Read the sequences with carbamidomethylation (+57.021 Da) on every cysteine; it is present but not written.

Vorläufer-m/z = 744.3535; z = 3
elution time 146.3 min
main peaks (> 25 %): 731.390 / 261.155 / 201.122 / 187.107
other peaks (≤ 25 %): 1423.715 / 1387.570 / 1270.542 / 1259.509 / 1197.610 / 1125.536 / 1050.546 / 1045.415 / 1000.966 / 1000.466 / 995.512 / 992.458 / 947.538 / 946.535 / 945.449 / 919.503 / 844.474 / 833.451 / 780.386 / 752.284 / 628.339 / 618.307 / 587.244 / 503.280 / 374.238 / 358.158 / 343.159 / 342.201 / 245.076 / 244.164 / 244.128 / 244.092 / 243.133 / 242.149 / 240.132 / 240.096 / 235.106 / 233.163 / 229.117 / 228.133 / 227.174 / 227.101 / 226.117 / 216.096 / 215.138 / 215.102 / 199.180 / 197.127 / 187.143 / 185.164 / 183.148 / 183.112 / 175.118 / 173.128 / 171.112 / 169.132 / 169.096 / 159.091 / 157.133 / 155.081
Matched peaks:
261.155	y2 +NK
374.238	y3 +L
503.280	y4 +E
618.307	y5 +D
731.390	y6 +L
844.474	y7 +L
780.386	y13(2+)
215.102	b2 +DV
343.159	b3 +Q
1259.509	b11
1387.570	b12 +Q
244.128	y2-NH3
1000.466	y17-NH3(2+)
187.107	a2
342.201	int(LLD)
358.158	int(LDE)
1000.966	y17-NH3(2+) 13C
Rank 1: DVQDDVHSSFEQLLDELNK - secure, 99%
Modifications: none | Molecular formula: C95H147N25O37 | Mass error: -0.1 ppm | Matched intensity: 41% | Bond coverage: 10 of 18 | Protein's organism: Sparus aurata | Order not fixed by the main ion series: D1-V2, D4-V6, H7-E11, N18-K19

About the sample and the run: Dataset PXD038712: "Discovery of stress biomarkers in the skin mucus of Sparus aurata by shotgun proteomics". The origin of the sample is Sparus aurata. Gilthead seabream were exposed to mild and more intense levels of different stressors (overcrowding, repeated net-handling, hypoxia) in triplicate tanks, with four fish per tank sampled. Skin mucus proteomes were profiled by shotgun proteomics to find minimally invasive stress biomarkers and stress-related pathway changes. Sample conditions: material: skin mucus; treatment: hypoxia. Peptides were produced with trypsin as the protease. Acquisition was done on Q Exactive.